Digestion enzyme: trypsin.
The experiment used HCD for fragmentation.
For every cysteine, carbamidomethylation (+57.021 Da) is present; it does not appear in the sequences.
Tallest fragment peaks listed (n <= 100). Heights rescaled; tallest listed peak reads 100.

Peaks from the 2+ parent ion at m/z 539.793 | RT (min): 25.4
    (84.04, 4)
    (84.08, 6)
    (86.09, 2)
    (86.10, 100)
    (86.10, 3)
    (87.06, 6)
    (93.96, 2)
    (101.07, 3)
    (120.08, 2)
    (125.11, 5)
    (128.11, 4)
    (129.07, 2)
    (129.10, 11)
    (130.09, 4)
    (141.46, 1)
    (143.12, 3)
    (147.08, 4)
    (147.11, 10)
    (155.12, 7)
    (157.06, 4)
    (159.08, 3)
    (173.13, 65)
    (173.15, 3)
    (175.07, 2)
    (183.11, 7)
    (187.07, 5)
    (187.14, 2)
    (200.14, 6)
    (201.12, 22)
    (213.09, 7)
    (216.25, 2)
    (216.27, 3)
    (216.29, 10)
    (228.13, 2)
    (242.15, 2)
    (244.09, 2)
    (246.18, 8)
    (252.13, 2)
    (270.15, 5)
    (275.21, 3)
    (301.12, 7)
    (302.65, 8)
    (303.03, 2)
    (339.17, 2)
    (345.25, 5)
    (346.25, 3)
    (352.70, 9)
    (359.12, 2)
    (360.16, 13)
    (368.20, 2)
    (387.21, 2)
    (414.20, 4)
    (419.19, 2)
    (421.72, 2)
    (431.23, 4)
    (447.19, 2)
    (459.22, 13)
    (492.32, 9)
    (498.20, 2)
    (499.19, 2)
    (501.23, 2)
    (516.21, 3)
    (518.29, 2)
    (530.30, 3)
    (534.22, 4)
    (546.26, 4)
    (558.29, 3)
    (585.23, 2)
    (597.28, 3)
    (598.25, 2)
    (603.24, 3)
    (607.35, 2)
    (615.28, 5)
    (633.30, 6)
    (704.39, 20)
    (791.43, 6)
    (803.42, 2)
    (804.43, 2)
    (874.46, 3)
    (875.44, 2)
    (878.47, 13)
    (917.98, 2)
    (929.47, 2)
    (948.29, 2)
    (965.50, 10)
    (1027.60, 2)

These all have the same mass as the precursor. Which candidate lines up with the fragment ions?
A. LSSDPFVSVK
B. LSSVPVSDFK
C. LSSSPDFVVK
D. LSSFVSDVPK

C, sequence LSSSPDFVVK. The number of matched b and y ions is 6 for A, 5 for B, 11 for C and 5 for D.

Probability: 99%
Fragment assignments:
84.08: imm(K-17)
86.10: imm(L/I)
120.08: imm(F)
129.10: y1-18
130.09: y1-17
147.08: internal SS-28
147.11: y1
157.06: internal SS-18
173.13: a2
175.07: internal SS
183.11: b2-18
201.12: b2
213.09: internal PD
246.18: y2
270.15: b3-18
345.25: y3
352.70: y6^2
360.16: internal PDF
387.21: y7-18^2
459.22: internal PDFV
492.32: y4
558.29: internal PDFVV
607.35: y5
704.39: y6
791.43: y7
878.47: y8
965.50: y9